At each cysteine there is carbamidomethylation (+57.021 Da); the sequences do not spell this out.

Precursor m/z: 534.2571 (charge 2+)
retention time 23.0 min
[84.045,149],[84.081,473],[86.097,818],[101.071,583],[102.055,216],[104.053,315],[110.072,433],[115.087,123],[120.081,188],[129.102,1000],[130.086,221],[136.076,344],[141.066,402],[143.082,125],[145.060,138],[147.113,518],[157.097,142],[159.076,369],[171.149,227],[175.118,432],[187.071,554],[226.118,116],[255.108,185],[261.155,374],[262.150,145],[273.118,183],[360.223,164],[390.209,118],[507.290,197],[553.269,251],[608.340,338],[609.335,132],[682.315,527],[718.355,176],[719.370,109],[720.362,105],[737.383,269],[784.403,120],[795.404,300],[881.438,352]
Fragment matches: [(84.045, "immonium E-H2O"), (84.081, "immonium K-NH3"), (102.055, "immonium E"), (120.081, "immonium F"), (129.102, "y_1-H2O"), (130.086, "y_1-NH3"), (147.113, "y_1"), (159.076, "a_2"), (187.071, "b_2"), (261.155, "y_2"), (360.223, "y_3"), (507.290, "y_4"), (608.340, "y_5"), (719.370, "y_6-H2O"), (720.362, "y_6-NH3"), (737.383, "y_6"), (881.438, "y_8")]
Match: ADGSETFVNK
Confidence in the match: 0.90
Formula: C45H70N12O18
Calculated monoisotopic mass: 1066.4931 Da
Precursor error: +6.1 ppm
Matched intensity: 47%
Backbone bonds with an ion: 7 of 9
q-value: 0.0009
From protein: Prolyl endopeptidase (A0A7M7LLY6)
Residues: 274-283
Probably mixed in: GSQIEYTGGR, charge 2, m/z 534.26; its peaks: b_2 145.060, y_1 175.118, b_3 273.118, y_4 390.209, y_5 553.269, y_6 682.315

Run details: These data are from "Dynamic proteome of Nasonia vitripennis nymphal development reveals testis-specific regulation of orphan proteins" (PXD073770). Species sampled: Nasonia vitripennis. The digesting enzyme was trypsin. Acquisition instrument: Q Exactive HF.